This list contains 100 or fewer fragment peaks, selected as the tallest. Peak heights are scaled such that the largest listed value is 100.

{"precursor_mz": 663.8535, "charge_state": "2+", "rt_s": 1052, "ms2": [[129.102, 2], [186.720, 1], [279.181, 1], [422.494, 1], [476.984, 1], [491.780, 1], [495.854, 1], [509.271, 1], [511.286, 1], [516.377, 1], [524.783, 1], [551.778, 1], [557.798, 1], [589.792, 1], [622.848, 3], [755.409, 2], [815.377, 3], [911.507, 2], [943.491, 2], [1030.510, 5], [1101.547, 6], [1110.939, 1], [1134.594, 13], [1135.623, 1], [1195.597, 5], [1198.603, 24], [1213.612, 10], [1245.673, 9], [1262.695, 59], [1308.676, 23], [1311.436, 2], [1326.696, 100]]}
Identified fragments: b3-H2O = 279.181 | b9 2+ = 524.783 | b10-NH3 2+ = 589.792 | b7 = 755.409 | y6 = 815.377 | b8 = 911.507 | y7 = 943.491 | y8 = 1030.510 | y9 = 1101.547 | y10-CH4SO = 1134.594 | b10 = 1195.597 | y10 = 1198.603 | precursor = 1326.696
Top hit: KPASKQDRHM(ox)L, probability 0.99
Modified residues: oxidation on M10; Formula: C55H95N19O17S; Calculated mass: 1325.6874 Da; Mass error: +3.8 ppm; Explained intensity: 57%; Protein match: SMC5-SMC6 complex localization factor protein 2 (SLF2, Q8IX21); Taxon: Homo sapiens; Residues the ladder does not order: Q6-D7

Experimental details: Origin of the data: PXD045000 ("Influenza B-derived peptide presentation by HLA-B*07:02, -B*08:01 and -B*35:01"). Material from Homo sapiens was analysed. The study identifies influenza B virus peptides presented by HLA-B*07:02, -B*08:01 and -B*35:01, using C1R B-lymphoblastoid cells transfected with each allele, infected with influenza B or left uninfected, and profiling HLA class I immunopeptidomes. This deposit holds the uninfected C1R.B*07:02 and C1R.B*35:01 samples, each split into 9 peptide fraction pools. The sample: strain: C1R.B*07:02; material: B-lymphoblastoid cells; genotype: transfected with HLA-B*07:02; treatment: uninfected; extract: HLA class I peptides immunopurified with W6/32 antibody; fraction: pool 8. The workflow contained no protease digestion step. MS/MS acquired on Q Exactive.